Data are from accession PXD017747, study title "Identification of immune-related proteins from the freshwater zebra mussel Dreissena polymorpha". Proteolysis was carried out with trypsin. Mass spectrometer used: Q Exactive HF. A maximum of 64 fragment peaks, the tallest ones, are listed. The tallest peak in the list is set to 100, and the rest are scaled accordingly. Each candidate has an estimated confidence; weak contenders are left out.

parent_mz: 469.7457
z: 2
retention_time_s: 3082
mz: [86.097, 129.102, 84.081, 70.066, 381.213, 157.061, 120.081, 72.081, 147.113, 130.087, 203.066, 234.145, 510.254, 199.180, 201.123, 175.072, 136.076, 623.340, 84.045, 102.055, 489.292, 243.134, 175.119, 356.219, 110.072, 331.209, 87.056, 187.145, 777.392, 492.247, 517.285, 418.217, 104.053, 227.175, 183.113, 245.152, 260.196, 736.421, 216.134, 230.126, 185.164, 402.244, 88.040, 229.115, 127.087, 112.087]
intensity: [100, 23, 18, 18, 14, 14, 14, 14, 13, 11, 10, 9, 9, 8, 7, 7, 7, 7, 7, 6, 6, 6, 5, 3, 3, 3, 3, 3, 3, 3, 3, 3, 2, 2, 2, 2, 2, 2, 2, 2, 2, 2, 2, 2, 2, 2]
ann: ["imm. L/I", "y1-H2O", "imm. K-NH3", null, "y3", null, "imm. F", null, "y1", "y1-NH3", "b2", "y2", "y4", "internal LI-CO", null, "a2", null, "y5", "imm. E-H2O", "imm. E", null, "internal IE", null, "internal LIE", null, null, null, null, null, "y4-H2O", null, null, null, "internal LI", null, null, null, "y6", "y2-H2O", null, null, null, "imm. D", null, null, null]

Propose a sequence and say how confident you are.
* SDLIEFSK, 99%